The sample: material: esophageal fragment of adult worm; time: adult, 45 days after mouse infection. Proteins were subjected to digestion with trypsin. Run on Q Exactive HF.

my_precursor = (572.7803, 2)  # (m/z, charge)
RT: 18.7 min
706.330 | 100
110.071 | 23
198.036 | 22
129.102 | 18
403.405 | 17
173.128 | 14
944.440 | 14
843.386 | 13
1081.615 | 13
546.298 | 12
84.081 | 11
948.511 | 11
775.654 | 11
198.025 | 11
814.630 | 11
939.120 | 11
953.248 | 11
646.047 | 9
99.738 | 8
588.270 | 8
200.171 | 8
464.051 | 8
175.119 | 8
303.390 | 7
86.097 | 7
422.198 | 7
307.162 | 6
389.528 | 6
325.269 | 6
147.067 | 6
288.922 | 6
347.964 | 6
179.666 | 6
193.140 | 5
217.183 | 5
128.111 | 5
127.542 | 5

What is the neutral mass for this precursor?
Result 1143.546 Da; calc: (m/z − 1.00728) × 2.

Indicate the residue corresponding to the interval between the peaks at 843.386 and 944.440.
The gap comes to 101.054. The residue that fits is threonine (T), residue mass 101.048.

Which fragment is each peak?
706.330 = y6; 110.071 = imm. H; 173.128 = a2; 944.440 = y8; 843.386 = y7; 546.298 = y5; 175.119 = y1; 86.097 = imm. L/I; 422.198 = y7 2+

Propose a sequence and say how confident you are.
SLTHC[Carbamidomethyl]NSAVR (confidence 99%)